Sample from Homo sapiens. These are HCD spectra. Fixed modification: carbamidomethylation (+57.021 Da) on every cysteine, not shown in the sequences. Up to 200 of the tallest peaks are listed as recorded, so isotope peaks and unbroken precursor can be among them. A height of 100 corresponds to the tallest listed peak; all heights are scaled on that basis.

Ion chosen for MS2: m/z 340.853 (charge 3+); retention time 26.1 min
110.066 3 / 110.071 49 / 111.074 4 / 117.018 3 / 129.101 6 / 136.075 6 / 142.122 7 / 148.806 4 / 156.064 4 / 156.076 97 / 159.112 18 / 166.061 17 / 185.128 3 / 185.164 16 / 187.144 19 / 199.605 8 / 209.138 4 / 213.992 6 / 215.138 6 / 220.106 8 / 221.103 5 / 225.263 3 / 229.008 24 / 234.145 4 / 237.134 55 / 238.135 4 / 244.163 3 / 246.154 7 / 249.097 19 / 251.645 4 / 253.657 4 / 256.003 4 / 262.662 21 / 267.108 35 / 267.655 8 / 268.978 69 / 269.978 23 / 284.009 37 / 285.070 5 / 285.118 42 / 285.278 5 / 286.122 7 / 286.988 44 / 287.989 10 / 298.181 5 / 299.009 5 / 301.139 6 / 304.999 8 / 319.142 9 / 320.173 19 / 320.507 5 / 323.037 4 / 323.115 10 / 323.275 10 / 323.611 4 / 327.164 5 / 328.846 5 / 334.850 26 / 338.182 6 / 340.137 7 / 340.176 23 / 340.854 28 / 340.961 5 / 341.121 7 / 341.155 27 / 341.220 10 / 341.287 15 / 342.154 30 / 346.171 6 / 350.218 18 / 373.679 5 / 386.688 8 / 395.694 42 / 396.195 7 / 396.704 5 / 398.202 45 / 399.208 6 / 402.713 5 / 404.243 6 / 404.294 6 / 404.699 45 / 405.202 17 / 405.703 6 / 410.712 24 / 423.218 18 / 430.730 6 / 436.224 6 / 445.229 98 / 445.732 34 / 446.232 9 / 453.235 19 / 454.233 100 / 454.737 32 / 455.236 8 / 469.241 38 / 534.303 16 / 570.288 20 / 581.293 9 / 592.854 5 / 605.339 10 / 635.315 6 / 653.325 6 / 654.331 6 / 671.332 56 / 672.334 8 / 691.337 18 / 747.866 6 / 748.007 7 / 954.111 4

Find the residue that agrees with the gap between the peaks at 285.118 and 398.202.
Difference 113.084, in line with leucine or isoleucine (L/I) (residue mass 113.084).

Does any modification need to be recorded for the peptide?
Nope.

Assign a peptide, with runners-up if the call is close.
LVHTTAIEH - firm

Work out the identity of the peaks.
- 454.233: y8^2
- 445.229: y8-H2O^2
- 156.076: y1
- 671.332: y6
- 237.134: internal-VH
- 110.071: imm. H
- 398.202: y3
- 404.699: y7^2
- 285.118: y2
- 395.694: y7-H2O^2
- 469.241: y4
- 267.108: y2-H2O
- 445.732: y8-H2O^2 13C
- 454.737: y8^2 13C
- 340.854: prec^3
- 334.850: prec-H2O^3
- 570.288: y5
- 320.173: internal-VHT-H2O
- 350.218: b3
- 405.202: y7^2 13C
- 185.164: a2
- 534.303: b5-H2O
- 605.339: b6-H2O
- 446.232: y8-H2O^2 13C2
- 672.334: y6 13C
- 455.236: y8^2 13C2
- 267.655: b5-H2O^2
- 199.605: y3^2
- 396.195: y7-H2O^2 13C
- 286.122: y2 13C
- 399.208: y3 13C
- 653.325: y6-H2O
- 405.703: y7^2 13C2
- 338.182: internal-VHT
- 327.164: y6-H2O^2
- 209.138: internal-VH-CO
- 238.135: internal-VH 13C
- 111.074: imm. H 13C
- 185.128: internal-AI

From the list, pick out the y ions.
y1, y2, y3, y4, y5, y6, y7 and y8.

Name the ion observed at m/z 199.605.
m/z 199.605 is y3^2: the last 3 residues (IEH), charge 2+.

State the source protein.
F-BAR domain only protein 1 (FCHO1, O14526), residues 680 to 688.